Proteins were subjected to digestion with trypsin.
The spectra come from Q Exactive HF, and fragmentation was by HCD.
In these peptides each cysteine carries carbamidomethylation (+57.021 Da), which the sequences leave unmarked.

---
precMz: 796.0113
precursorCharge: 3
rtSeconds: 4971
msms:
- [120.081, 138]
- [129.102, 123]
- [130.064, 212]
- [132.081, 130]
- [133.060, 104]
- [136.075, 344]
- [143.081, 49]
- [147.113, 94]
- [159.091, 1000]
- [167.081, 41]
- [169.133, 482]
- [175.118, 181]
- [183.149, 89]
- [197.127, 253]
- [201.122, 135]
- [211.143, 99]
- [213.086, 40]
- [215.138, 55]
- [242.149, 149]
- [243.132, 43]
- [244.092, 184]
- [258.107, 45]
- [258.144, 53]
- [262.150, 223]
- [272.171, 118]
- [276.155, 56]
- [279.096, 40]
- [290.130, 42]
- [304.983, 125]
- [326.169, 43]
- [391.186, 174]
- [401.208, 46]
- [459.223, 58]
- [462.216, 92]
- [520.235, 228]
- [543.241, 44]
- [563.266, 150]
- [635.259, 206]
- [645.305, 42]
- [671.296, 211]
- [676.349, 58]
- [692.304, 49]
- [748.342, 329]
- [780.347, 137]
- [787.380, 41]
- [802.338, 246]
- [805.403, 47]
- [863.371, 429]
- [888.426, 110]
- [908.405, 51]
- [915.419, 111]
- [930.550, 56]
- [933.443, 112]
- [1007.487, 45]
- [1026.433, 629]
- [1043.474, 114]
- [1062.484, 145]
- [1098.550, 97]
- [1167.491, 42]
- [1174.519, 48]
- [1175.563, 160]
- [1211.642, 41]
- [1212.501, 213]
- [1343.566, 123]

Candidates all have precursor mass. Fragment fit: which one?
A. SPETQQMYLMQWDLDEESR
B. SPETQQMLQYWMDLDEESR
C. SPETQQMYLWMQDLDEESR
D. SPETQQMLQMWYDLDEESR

D.

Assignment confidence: high
Peak assignments: immonium Y 136.075 | immonium W 159.091 | b(2)-H2O 167.081 | y(1) 175.118 | int LQ 242.149 | y(2) 262.150 | int YD 279.096 | y(4) 520.235 | b(5) 543.241 | y(5) 635.259 | b(6) 671.296 | y(6) 748.342 | b(7) 802.338 | y(7) 863.371 | b(8) 915.419 | y(8) 1026.433 | b(9) 1043.474 | b(10) 1174.519 | y(9) 1212.501 | y(10) 1343.566